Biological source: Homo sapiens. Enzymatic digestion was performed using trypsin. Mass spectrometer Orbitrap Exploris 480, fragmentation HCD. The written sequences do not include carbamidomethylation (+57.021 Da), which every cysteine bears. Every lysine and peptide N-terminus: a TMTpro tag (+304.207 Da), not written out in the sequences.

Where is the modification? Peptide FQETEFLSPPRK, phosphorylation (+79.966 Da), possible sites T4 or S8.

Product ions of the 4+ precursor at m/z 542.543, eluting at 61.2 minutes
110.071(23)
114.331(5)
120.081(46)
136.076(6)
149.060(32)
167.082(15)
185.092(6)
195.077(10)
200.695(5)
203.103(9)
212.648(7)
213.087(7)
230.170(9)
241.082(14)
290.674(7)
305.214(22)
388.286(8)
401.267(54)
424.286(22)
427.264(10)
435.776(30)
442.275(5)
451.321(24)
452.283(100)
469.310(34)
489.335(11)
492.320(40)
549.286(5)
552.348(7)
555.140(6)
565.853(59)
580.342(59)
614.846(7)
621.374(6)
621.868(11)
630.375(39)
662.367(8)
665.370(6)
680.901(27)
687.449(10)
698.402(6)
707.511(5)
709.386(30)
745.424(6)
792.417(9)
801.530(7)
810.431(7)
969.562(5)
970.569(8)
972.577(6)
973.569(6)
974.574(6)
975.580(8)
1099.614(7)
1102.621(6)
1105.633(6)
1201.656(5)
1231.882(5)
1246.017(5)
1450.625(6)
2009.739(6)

y7++ at 614.846 and b4+ at 810.431: consistent with S8, not with T4. The modification sits at S8, so the peptide is FQETEFLS[+79.9663]PPRK.

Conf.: almost certain
Fragment annotation: 120.081 immonium F, 305.214 whole tag, 401.267 y4++, 424.286 a1+, 435.776 y5-H3PO4++, 451.321 y1+, 452.283 b1+, 492.320 y6-H3PO4++, 552.348 a2+, 565.853 y7-H3PO4++, 580.342 b2+, 614.846 y7++, 630.375 y8-H3PO4++, 680.901 y9-H3PO4++, 687.449 y3-NH3+, 709.386 b3+, 745.424 y10-H3PO4++, 792.417 b4-H2O+, 801.530 y4+, 810.431 b4+